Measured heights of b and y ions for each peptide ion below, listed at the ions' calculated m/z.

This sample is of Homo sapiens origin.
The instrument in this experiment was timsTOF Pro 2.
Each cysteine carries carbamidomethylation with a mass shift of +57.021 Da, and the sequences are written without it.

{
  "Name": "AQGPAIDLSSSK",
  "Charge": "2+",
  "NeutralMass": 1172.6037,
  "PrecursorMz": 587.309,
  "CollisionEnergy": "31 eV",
  "productMz": [200.103,257.124,408.209,521.293,538.298,636.320,653.325,749.404,820.441,917.494,974.515],
  "ab": [32,15,23,29,8,22,14,10,25,47,100],
  "ion": ["b2","b3","y4","y5","b6","y6","b7","y7","y8","y9","y10"]
}

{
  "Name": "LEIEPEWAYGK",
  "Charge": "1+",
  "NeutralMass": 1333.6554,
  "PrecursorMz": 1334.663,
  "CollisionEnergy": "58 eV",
  "productMz": [356.218,367.198,438.235,485.261,582.313,624.314,711.356,753.357,850.409,897.435,968.472,979.452,1092.536,1131.536,1188.557],
  "ab": [59,44,69,52,72,59,49,9,100,34,54,38,20,63,13],
  "ion": ["b3","y3","y4","b4","b5","y5","b6","y6","y7","b7","b8","y8","y9","b9","b10"]
}

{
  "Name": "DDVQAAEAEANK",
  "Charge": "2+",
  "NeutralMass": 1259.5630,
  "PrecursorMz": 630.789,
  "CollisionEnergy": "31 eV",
  "productMz": [231.061,261.156,330.130,332.193,458.188,461.235,529.225,532.273,600.262,661.315,729.305,732.352,800.342,803.389,929.385,931.448,1030.516,1114.465],
  "ab": [38,58,58,69,100,85,68,98,68,61,7,80,59,97,43,41,34,28],
  "ion": ["b2","y2","b3","y3","b4","y4","b5","y5","b6","y6","b7","y7","b8","y8","b9","y9","y10","b11"]
}